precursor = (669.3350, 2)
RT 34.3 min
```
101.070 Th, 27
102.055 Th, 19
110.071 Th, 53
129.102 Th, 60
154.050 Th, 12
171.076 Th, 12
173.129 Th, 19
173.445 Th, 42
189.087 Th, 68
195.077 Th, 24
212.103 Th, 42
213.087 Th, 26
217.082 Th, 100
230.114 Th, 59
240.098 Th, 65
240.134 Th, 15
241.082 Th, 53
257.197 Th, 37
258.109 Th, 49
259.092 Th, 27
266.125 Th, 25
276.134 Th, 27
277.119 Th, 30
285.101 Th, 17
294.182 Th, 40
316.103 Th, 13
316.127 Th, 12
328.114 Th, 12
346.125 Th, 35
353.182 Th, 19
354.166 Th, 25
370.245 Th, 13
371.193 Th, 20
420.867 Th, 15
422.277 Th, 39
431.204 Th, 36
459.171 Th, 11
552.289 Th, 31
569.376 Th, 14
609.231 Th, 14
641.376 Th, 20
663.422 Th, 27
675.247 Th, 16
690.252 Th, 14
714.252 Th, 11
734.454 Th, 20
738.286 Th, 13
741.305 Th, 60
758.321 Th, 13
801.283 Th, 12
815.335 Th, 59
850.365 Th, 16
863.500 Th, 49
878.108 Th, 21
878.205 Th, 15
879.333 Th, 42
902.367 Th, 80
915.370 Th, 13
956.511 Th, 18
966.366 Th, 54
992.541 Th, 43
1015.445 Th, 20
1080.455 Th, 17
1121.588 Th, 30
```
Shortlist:
* SEEEEALQKKF - 99%
PTMs: none
Mass error: +3.3 ppm
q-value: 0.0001
Source protein: Negative elongation factor E (NELFE, P18615)
Protein's organism: Homo sapiens
Neutral mass: 1336.655 Da
Matched peaks: y2 294.182, y3 422.277, y5 663.422, y6 734.454, y7 863.500, y8 992.541, y9 1121.588, b2 217.082, b3 346.125, b6 675.247, y9-H2O++ 552.289, b3-H2O 328.114, a2 189.087, internal LQK 370.245, internal EEEA 459.171, Imm-Q 101.070, Imm-E 102.055
Looks chimeric with: QELSGEDM[+15.9949]HQF (2+, m/z 668.78): b2 258.109, b3 371.193, y3 431.204, y7 879.333, y8 966.366

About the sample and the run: Species of origin: Homo sapiens. The peptides were analyzed without enzymatic digestion. Instrument used: Orbitrap Fusion.